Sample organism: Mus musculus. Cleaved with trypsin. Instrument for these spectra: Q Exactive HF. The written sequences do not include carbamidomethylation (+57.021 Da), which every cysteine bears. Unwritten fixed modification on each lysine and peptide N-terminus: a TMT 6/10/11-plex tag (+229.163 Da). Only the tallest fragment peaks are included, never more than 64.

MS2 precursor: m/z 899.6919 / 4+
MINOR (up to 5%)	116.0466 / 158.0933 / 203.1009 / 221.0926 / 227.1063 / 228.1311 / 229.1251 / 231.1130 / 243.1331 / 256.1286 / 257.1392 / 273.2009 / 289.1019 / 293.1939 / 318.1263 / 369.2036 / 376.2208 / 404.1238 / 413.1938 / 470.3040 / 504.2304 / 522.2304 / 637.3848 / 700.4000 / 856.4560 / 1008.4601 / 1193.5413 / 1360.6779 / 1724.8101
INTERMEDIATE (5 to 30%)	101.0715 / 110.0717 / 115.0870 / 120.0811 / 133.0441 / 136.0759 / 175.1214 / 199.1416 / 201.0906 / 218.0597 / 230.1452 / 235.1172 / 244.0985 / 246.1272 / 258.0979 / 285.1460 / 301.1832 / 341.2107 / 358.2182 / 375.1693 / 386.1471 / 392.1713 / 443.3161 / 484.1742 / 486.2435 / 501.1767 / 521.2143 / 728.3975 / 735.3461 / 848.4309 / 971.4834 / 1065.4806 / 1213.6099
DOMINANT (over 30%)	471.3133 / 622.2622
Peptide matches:
#1 AGLPCQDLEFVQFHPTGIYGAGCLITEGCR	near certain
Formula: C155[13C]4H244N41[15N]O47S3
Precursor mass error: +3.5 ppm
Cleavages seen: 16 of 29
Organism: Mus musculus
Observed mass: 3594.738 Da
Ion assignments: 101.0715 immonium Q; 110.0717 immonium H; 120.0811 immonium F; 133.0441 immonium C(cam); 136.0759 immonium Y; 158.0933 y1-NH3; 175.1214 y1; 218.0597 int. GC; 221.0926 int. YG; 235.1172 int. HP; 243.1331 int. LE; 256.1286 int. PTG; 318.1263 y2-NH3; 386.1471 int. PCQ; 392.1713 y3; 404.1238 int. CQD; 413.1938 int. QFH; 443.3161 a3; 471.3133 b3; 501.1767 int. PCQD; 521.2143 y4; 622.2622 y5; 700.4000 a5; 728.3975 b5; 735.3461 y6; 848.4309 y7; 856.4560 b6; 971.4834 b7; 1008.4601 y8; 1065.4806 y9; 1193.5413 y11; 1213.6099 b9; 1360.6779 b10; 1724.8101 y16